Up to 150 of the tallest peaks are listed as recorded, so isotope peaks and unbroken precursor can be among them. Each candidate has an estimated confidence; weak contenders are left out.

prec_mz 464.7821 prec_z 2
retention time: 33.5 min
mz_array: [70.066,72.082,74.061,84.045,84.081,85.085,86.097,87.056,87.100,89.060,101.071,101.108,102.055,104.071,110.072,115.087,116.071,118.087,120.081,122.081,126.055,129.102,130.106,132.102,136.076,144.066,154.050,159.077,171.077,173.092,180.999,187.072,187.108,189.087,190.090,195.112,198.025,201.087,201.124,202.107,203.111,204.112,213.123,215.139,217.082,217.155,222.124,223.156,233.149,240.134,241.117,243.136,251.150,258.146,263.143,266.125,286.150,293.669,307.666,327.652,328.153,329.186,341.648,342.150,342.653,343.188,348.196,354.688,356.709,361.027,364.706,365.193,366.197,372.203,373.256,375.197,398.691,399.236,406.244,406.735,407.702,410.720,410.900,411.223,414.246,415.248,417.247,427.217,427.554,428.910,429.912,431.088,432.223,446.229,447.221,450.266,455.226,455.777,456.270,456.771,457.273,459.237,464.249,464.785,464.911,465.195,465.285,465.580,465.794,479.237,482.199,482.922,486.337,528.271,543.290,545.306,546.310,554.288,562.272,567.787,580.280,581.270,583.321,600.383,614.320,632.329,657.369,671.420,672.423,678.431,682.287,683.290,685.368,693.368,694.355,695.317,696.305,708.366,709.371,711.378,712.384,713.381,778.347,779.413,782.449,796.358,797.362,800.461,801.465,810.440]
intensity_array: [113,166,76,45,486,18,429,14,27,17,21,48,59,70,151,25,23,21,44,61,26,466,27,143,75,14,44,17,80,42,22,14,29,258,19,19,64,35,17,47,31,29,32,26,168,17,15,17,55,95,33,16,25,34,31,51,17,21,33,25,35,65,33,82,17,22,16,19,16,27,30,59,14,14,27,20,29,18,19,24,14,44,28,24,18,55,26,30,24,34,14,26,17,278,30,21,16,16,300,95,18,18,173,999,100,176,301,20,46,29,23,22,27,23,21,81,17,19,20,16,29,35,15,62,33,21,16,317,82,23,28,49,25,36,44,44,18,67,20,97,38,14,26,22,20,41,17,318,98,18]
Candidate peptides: {"KEANIRVV": "secure"}
Modified residues: none
Formula: C40H73N13O12
Theoretical neutral mass: 927.5502 Da
Share of listed intensity explained: 44%
Backbone bonds with an ion: 7 of 7
Protein: Poly [ADP-ribose] polymerase 1 (PARP1, P09874)
Residues: 447-454
Species: Homo sapiens
Neutral mass: 927.550 Da
Stretches of unproven order: none
Ions assigned: 118.09 is y1, 217.16 is y2, 373.26 is y3, 486.34 is y4, 600.38 is y5, 671.42 is y6, 800.46 is y7, 258.15 is b2, 329.19 is b3, 356.71 is b6 2+, 406.24 is b7 2+, 782.45 is y7-H2O, 240.13 is b2-H2O, 241.12 is b2-NH3, 348.20 is b6-NH3 2+, 101.11 is a1, 455.78 is p-H2O 2+, 456.27 is p-NH3 2+, 464.79 is p 2+, 72.08 is Imm-V, 84.05 is Imm-E-H2O, 84.08 is Imm-K-NH3, 86.10 is Imm-L/I, 87.06 is Imm-N, 102.06 is Imm-E, 85.09 is Imm-K-NH3 isotope, 87.10 is Imm-L/I isotope, 456.77 is p-NH3 2+ isotope, 457.27 is p-NH3 2+ 2nd isotope, 465.29 is p 2+ isotope, 672.42 is y6 isotope, 801.47 is y7 isotope
Probably mixed in: SEGAHVNTL, charge 2, m/z 464.23; its peaks: 132.10 is y1, 217.08 is b2, 233.15 is y2, 482.20 is b5, 581.27 is b6, 583.32 is y5, 711.38 is y7, 796.36 is b8

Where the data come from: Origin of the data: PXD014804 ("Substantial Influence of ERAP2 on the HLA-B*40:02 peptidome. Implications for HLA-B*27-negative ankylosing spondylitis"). Sampled organism(s): Homo sapiens. Sample conditions: strain: HMy2.C1R transfected with HLA-B*40:02; material: B lymphoblastoid cells; extract: HLA class I-bound peptides (W6/32 immunoaffinity, acid elution). No protease step here; the peptides were measured undigested. Instrument: Q Exactive (fragmentation by HCD).